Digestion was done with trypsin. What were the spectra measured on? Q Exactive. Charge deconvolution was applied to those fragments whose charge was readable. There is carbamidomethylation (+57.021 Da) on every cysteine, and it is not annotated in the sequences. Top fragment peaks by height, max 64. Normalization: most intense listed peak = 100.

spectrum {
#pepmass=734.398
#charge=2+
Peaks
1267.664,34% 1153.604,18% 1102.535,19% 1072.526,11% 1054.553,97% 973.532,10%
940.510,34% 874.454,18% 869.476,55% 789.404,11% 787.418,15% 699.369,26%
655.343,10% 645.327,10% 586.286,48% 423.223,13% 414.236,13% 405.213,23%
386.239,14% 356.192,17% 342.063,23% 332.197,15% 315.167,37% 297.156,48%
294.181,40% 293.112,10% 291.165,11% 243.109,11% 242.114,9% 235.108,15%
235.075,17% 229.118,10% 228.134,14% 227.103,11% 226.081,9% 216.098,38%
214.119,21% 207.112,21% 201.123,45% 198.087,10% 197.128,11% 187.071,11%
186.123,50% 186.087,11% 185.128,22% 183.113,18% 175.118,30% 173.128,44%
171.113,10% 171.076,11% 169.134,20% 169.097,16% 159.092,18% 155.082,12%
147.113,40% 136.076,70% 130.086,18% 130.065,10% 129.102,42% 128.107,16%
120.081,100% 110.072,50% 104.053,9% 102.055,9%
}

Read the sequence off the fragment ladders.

The precursor at m/z 734.398, charge 2+, has a neutral mass of 1466.781 Da.

The y ions, taken from the C-terminus, build up from water plus a proton (19.018):
y1 147.113: +128.095 = K
y2 294.181: +147.068 = F
y3 423.223: +129.042 = E
y4 586.286: +163.063 = Y
y5 699.369: +113.083 = L/I
y7 869.476: +170.107 = possibly A + V, or G + L/I (order not shown)
y8 940.510: +71.034 = A
y9 1054.553: +114.043 = N
y11 1267.664: +213.111 = possibly G + R, or N + V (order not shown)
From the last y ion up to MH+: 200.12 = possibly L/I + S, or T + V (order not shown)

Reading the b ions from the N-terminus, with a proton (1.007) as the start:
b2 201.123: +200.116 = possibly L/I + S, or T + V (order not shown)
b3 315.167: +114.044 = N
b4 414.236: +99.069 = V

From these steps alone: [200.116 Da]NVNA[170.107 Da]LYEFK. Any L could be I.

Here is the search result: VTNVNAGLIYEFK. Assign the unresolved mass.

200.116 = VT (calculated 200.116)
170.107 = GL (calculated 170.106)
Its calculated mass is 1466.777 Da, and the precursor gives 1466.781.

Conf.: 0.99
Fragment matches:
mz,ion
102.06,immonium E
120.08,immonium F
129.10,y1-H2O
130.09,y1-NH3
136.08,immonium Y
147.11,y1
171.11,int. GL
173.13,a2
183.11,b2-H2O
186.09,int. NA
186.12,int. NV-CO
198.09,int. TN-H2O
201.12,b2
214.12,int. NV
216.10,int. TN
243.11,int. NAG
293.11,int. YE
294.18,y2
297.16,b3-H2O
315.17,b3
356.19,int. NAGL
386.24,a4
405.21,y3-H2O
414.24,b4
423.22,y3
586.29,y4
699.37,y5
869.48,y7
940.51,y8
1054.55,y9
1267.66,y11